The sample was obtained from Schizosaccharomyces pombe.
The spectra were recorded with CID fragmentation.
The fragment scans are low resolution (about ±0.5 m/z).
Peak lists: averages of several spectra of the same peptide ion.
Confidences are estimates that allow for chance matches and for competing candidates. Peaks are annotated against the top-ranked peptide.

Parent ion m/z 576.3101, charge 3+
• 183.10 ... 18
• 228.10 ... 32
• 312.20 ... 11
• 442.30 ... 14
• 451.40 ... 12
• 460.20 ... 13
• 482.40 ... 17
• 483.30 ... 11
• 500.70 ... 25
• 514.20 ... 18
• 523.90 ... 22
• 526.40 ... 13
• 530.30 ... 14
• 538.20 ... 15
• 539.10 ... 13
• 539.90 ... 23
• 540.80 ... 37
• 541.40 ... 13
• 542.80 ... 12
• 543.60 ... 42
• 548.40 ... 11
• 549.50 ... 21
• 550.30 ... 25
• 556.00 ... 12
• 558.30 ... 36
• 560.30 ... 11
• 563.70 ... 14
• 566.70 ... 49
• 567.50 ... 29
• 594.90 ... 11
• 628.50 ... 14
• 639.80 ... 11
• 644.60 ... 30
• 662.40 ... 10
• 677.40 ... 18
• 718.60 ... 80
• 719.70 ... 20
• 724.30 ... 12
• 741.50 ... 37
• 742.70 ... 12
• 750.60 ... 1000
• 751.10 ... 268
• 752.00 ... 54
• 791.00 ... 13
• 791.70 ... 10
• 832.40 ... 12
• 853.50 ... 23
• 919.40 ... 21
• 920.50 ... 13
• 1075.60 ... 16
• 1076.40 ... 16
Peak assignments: 228.10: b2+, 543.60: y16+++, 550.30: b11++, 644.60: y13++, 741.50: y15-H2O++, 750.60: y15++, 919.40: y9+, 920.50: y9+ 13C
Interpretation: VKPDVIGVSGM[+15.9949]SVSAHK
Estimated confidence: 99%
Formula: C74H127N21O24S; Calculated mass: 1725.9084 Da; From protein: Transcription elongation factor spt6 (spt6, Q09915); Position in protein: 739-755; Order taken from the database: P3-D4, V5-V8, S9-M11, S12-K17